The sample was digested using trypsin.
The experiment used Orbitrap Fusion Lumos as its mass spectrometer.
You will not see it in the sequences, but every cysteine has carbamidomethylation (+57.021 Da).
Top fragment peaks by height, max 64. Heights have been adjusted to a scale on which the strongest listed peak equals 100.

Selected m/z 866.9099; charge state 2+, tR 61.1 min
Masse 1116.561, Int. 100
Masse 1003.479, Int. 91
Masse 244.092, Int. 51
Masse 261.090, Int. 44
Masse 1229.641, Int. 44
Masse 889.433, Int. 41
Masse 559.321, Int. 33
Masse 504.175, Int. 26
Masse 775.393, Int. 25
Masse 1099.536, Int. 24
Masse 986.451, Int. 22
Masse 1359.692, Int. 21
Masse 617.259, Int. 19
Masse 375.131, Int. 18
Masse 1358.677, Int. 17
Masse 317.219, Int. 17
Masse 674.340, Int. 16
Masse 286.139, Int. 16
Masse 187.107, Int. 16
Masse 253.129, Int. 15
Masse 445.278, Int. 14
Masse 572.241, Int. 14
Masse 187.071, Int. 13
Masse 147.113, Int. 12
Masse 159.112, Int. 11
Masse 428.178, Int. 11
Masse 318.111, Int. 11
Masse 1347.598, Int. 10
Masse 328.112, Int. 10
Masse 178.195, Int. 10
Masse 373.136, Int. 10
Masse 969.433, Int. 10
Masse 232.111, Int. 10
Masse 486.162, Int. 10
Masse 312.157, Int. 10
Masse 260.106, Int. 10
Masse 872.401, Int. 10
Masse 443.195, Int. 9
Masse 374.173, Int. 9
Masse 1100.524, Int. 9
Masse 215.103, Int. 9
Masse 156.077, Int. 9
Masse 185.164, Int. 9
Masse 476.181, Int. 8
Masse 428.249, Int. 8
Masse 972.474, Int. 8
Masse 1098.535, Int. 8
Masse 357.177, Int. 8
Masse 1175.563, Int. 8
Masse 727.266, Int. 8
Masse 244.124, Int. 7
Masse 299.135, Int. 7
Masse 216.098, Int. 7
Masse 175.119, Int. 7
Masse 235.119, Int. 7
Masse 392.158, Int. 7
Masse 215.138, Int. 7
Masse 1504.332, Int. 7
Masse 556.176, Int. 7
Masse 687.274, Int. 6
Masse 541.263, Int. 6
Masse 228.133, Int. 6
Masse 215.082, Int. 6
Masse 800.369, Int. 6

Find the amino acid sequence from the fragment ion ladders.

Precursor record: m/z 866.9099 | charge 2+ | neutral mass 1731.805 Da.

The y ions, taken from the C-terminus, build up from water plus a proton (19.018):
y1 147.113: +128.095 = K
y3 317.219: +170.106 = a gap that could be A + V, or G + L/I
y4 445.278: +128.059 = Q
y5 559.321: +114.043 = N
y6 674.340: +115.019 = D
y7 775.393: +101.053 = T
y8 889.433: +114.040 = N
y9 1003.479: +114.046 = N
y10 1116.561: +113.082 = L/I
y11 1229.641: +113.080 = L/I
y12 1358.677: +129.036 = E
From the final y ion to the whole peptide (MH+): 374.14 = an open gap

The b-ion series, read from the N-terminus, with a start of 1.007 (one proton):
b? 244.092: +243.085 = a gap that could be D + Q, or E + N, or G + W
b? 375.131: +131.039 = M
b? 504.175: +129.044 = E
b? 617.259: +113.084 = L/I

The steps fix <243.085>MELLNNTDNQ<170.106>K, where a mass stands for residues that they leave open. Mass does not tell L from I, so L stands for either.

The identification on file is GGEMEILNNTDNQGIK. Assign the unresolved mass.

GGE weighs 243.086, for the gap of 243.085.
GI weighs 170.106, for the gap of 170.106.
Total: 1731.810 Da calculated, 1731.805 Da from the precursor.

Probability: 99%
Ions assigned: {"y1": 147.113, "int(GE)": 187.071, "a3": 216.098, "int(LN)": 228.133, "b3": 244.092, "int(EM)": 261.090, "y3": 317.219, "int(GEM)": 318.111, "int(MEI)": 374.173, "b4": 375.131, "y4-NH3": 428.249, "y4": 445.278, "a5": 476.181, "b5-H2O": 486.162, "b5": 504.175, "y5": 559.321, "b6": 617.259, "y6": 674.340, "y7": 775.393, "y8-NH3": 872.401, "y8": 889.433, "y9-NH3": 986.451, "y9": 1003.479, "y10-H2O": 1098.535, "y10-NH3": 1099.536, "y10": 1116.561, "y11": 1229.641, "y12": 1358.677, "y12 isotope": 1359.692}